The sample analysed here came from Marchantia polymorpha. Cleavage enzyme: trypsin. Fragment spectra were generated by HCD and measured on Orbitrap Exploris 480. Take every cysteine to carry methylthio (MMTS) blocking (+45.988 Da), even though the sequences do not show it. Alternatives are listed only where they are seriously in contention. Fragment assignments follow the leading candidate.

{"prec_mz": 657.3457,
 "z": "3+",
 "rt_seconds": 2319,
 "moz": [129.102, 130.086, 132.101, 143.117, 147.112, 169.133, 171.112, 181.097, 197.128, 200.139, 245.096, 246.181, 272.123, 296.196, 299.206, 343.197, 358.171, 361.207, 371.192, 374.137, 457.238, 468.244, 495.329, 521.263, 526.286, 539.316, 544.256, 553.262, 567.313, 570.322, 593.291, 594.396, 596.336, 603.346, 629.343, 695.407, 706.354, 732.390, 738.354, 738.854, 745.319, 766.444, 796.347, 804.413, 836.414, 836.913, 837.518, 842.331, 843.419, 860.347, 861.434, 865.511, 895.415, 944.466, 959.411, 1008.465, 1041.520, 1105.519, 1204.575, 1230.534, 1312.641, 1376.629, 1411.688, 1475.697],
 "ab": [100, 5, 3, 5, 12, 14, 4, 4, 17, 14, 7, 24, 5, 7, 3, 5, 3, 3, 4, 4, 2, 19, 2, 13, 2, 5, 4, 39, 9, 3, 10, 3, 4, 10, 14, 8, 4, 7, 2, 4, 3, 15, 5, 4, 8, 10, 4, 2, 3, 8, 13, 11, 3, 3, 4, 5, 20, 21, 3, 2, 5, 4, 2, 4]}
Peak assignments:
- 147.11: y1 +K
- 246.18: y2 +V
- 361.21: y3 +D
- 603.35: y6 +GGK
- 732.39: y7 +E
- 861.43: y8 +E
- 1008.47: y9 +M[+15.9949]
- 1105.52: y10 +P
- 553.26: y10^2+
- 1204.58: y11 +V
- 1376.63: y13 +GD
- 1475.70: y14 +V
- 738.35: y14^2+
- 836.41: y16^2+ +PV
- 171.11: b2 +VA
- 299.21: b3 +K
- 495.33: b5 +PV
- 594.40: b6 +V
- 766.44: b8 +GD
- 865.51: b9 +V
- 129.10: y1-18
- 130.09: y1-17
- 343.20: y3-18
- 843.42: y8-18
- 944.47: y9-64
- 1041.52: y10-64
- 521.26: y10-64^2+
- 544.26: y10-18^2+
- 1312.64: y13-64
- 706.35: y14-64^2+
- 804.41: y16-64^2+
- 143.12: a2
- 837.52: a9
- 272.12: int. VGD
- 296.20: int. PVV
- 358.17: int. GGKD
- 371.19: int. VVGD
- 374.14: int. PM[+15.9949]E
- 468.24: int. PVVGD
- 567.31: int. PVVGDV
- 738.85: y14^2+ iso1
- 836.91: y16^2+ iso1
Best match: VAKPVVGDVPM[+15.9949]EEGGKDVK (almost certain)
Monoisotopic mass: 1969.0190 Da | Mass error: -1.9 ppm | Explained intensity: 76% | Backbone bonds with an ion: 13 of 18 | Residues whose order the peaks leave open: V1-A2, P4-V5, G7-D8, G14-K16